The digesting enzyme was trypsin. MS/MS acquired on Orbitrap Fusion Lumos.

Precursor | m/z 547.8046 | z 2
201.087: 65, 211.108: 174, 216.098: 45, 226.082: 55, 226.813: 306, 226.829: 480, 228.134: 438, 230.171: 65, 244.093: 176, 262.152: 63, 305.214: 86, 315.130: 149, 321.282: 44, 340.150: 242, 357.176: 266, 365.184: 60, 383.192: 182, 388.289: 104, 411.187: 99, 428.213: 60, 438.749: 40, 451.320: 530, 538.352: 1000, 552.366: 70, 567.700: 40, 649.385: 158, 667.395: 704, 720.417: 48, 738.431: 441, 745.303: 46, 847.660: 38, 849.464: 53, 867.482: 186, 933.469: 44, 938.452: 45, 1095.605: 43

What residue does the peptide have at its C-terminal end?
Lysine (K)

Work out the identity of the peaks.
y1 +K(tmtpro): 451.320
y2 +S: 538.352
y3 +E: 667.395
y4 +A: 738.431
y5 +E: 867.482
b2 +LN: 228.134
b3 +E: 357.176
b4 +A: 428.213
y3-H2O: 649.385
y4-H2O: 720.417
y5-H2O: 849.464
b2-NH3: 211.108
b3-NH3: 340.150
b4-NH3: 411.187
int. EA: 201.087
int. NE-CO: 216.098
int. NE-H2O: 226.082
int. NE: 244.093
int. NEA: 315.130
cleaved tag: 305.214

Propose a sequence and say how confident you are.
LNEAESK(tmtpro)
Assignment confidence: secure
Lower-ranked matches: none

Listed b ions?
b2, b3 and b4.

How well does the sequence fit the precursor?
Taking 547.8043 as the calculated m/z, the error equals +0.6 ppm.

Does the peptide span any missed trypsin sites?
Zero.

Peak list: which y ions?
y1, y2, y3, y4 and y5.